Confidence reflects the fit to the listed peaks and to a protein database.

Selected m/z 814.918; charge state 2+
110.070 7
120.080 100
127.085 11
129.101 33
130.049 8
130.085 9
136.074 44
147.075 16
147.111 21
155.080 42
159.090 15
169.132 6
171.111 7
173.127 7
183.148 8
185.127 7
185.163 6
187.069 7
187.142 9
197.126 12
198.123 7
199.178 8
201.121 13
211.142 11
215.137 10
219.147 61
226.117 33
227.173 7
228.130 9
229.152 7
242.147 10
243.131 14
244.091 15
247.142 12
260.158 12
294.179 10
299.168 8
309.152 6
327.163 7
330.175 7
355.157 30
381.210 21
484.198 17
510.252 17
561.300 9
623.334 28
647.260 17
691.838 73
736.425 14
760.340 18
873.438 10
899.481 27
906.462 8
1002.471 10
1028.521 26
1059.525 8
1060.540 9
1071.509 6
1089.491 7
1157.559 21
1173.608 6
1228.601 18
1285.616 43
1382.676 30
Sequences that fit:
1. FVPGAEEYILESFK, probability 50%
2. FVPGAEEYIIESFK, probability 50%
These differ only by I and L, which have the same mass.
Measured neutral mass: 1627.821 Da
Ions assigned for the first candidate: {"y1 +K": 147.111, "y2 +F": 294.179, "y3 +S": 381.210, "y4 +E": 510.252, "y5 +L": 623.334, "y6 +I": 736.425, "y7 +Y": 899.481, "y8 +E": 1028.521, "y9 +E": 1157.559, "y10 +A": 1228.601, "y11 +G": 1285.616, "y12 +P": 1382.676, "y12^2+": 691.838, "b2 +FV": 247.142, "y1-H2O": 129.101, "y1-NH3": 130.085, "a2": 219.147, "PG-CO internal": 127.085, "PG internal": 155.080, "VP-CO internal": 169.132, "VP internal": 197.126, "IL-CO internal": 199.178, "LE-CO internal": 215.137, "PGA internal": 226.117, "IL internal": 227.173, "LE internal": 243.131, "PGAE internal": 355.157, "PGAEE internal": 484.198, "PGAEEY internal": 647.260, "imm(F)": 120.080, "imm(Y)": 136.074}

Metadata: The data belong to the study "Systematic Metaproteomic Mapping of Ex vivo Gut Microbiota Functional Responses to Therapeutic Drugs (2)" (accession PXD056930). Conditions of this sample: organism: human gut metagenome; material: feces (ex vivo cultured gut microbiota). Enzymatic digestion was performed using trypsin. Peptides were fragmented with HCD and the spectra were recorded on Orbitrap Exploris 480.